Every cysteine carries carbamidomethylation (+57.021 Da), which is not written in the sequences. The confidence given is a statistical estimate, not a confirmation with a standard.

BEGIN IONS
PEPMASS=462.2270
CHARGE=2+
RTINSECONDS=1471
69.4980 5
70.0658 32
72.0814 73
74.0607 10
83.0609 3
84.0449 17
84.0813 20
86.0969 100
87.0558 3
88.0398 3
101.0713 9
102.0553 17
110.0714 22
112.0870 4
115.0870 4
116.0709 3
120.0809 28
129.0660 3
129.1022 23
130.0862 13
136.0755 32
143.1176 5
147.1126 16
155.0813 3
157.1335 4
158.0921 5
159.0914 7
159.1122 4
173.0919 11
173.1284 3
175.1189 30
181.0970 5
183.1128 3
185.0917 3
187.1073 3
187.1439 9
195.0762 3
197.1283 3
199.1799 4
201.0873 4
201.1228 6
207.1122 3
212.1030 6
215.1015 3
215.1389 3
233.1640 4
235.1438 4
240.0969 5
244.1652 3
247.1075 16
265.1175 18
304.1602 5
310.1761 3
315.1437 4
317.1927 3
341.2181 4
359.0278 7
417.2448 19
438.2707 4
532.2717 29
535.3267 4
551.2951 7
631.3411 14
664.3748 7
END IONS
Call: EYVDLER
Est. probability: 0.99
Calculated monoisotopic mass: 922.4396 Da
Error: -0.2 ppm
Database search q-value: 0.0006
Species: Homo sapiens
Observed mass: 922.439 Da
Order not fixed by the main ion series: E1-Y2
Peak assignments: immonium V (72.0814); immonium E-H2O (84.0449); immonium L/I (86.0969); immonium D (88.0398); a1 (102.0553); immonium R-NH3 (112.0870); immonium Y (136.0755); y1-NH3 (158.0921); y1 (175.1189); internal-VD-CO (187.1073); internal-VD (215.1015); a2 (265.1175); y2 (304.1602); y3 (417.2448); y4 (532.2717); y5 (631.3411)

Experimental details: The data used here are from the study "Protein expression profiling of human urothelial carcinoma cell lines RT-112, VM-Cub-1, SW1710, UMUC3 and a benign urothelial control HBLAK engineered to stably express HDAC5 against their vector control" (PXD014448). The sample was prepared from Homo sapiens. Sample details: strain: VM-CUB-1; material: cultured cells; genotype: HDAC5 overexpression (lentiviral); health: urothelial carcinoma; medium: DMEM GlutaMAX with 10% fetal calf serum. The digestion used trypsin. Tandem mass spectra were obtained on Q Exactive by means of HCD fragmentation.